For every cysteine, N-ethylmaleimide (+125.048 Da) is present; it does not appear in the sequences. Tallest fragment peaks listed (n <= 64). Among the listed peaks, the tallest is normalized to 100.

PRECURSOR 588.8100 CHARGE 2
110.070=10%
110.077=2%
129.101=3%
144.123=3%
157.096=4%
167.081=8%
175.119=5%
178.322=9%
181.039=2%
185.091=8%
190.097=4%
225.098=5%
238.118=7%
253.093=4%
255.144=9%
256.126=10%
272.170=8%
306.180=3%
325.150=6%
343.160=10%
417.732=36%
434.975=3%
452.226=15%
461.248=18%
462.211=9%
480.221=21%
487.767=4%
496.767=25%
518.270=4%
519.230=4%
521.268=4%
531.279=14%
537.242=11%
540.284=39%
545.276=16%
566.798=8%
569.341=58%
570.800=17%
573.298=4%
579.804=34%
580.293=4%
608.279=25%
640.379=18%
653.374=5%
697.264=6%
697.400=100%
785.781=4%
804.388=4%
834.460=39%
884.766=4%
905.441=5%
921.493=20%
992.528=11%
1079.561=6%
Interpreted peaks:
ion	m/z
y1 +R	175.119
y2 +P	272.170
y5 +PVT	569.341
y6 +A	640.379
y7 +G	697.400
y8 +H	834.460
y8(2+)	417.732
y9 +S	921.493
y9(2+)	461.248
y10 +A	992.528
y10(2+)	496.767
y11 +S	1079.561
y11(2+)	540.284
b2 +PS	185.091
b3 +A	256.126
b4 +S	343.160
b5 +H	480.221
b6 +G	537.242
b7 +A	608.279
b10 +PVT	905.441
y2-NH3	255.144
y10-H2O(2+)	487.767
y11-H2O(2+)	531.279
b2-H2O	167.081
b3-H2O	238.118
b4-H2O	325.150
b5-H2O	462.211
b6-H2O	519.230
a2	157.096
a5	452.226
parent-H2O(2+)	579.804
parent-NH3(2+)	580.293
int(SH)	225.098
imm H	110.070
Shortlist:
* PSASHGAPVTPR [very high, 99%]
PTMs: none; Elemental formula: C50H81N17O16; Calculated monoisotopic mass: 1175.6047 Da; Matched intensity: 85%; Bond coverage: 9 of 11; Measured neutral mass: 1175.605 Da; Cleavage: one end was not made by the enzyme

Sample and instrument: Species in the dataset: Yarrowia lipolytica and Rhodotorula toruloides. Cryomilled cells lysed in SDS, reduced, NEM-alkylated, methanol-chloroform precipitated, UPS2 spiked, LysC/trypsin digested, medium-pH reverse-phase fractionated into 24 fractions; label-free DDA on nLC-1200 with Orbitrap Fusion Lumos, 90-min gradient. Sample details: strain: IFO0880; material: cells; method: label-free data-dependent acquisition, Orbitrap Fusion Lumos. enzyme=trypsin. Note that fragmentation was by HCD.